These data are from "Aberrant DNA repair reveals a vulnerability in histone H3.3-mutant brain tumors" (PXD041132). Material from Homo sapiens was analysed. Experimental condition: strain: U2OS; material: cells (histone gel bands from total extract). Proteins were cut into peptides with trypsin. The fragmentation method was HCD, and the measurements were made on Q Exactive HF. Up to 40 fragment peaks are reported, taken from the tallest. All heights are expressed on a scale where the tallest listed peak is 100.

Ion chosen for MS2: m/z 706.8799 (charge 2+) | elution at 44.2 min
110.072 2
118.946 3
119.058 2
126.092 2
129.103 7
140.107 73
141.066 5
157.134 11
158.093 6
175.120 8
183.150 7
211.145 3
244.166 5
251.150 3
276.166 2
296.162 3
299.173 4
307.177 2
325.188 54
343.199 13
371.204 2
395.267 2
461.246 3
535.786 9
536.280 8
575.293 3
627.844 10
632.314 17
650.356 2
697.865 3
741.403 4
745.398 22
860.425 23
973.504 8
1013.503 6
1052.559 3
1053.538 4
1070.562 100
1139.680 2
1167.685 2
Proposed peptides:
1. GTK(+56.03)PIDLGNGQTR [highly likely, 90%]
Chemical formula: C59H101N19O21; Calculated monoisotopic mass: 1411.7419 Da; Cleavages seen: 10 of 12; Protein: Fumarylacetoacetase (FAH, P16930); Position in protein: 369-381; Protein's organism: Homo sapiens; Observed mass: 1411.745 Da
Explained peaks:
110.072 2 n/a
118.946 3 n/a
119.058 2 n/a
126.092 2 n/a
129.103 7 n/a
140.107 73 n/a
141.066 5 b2-H2O
157.134 11 n/a
158.093 6 y1-NH3
175.120 8 y1
183.150 7 internal-PI-CO
211.145 3 internal-PI
244.166 5 n/a
251.150 3 n/a
276.166 2 y2
296.162 3 n/a
299.173 4 n/a
307.177 2 n/a
325.188 54 b3-H2O
343.199 13 b3
371.204 2 n/a
395.267 2 internal-K(+56.03)PI
461.246 3 y4
535.786 9 y10 2+
536.280 8 n/a
575.293 3 y5
627.844 10 y11 2+
632.314 17 y6
650.356 2 b6-H2O
697.865 3 n/a
741.403 4 n/a
745.398 22 y7
860.425 23 y8
973.504 8 y9
1013.503 6 n/a
1052.559 3 y10-H2O
1053.538 4 y10-NH3
1070.562 100 y10
1139.680 2 n/a
1167.685 2 n/a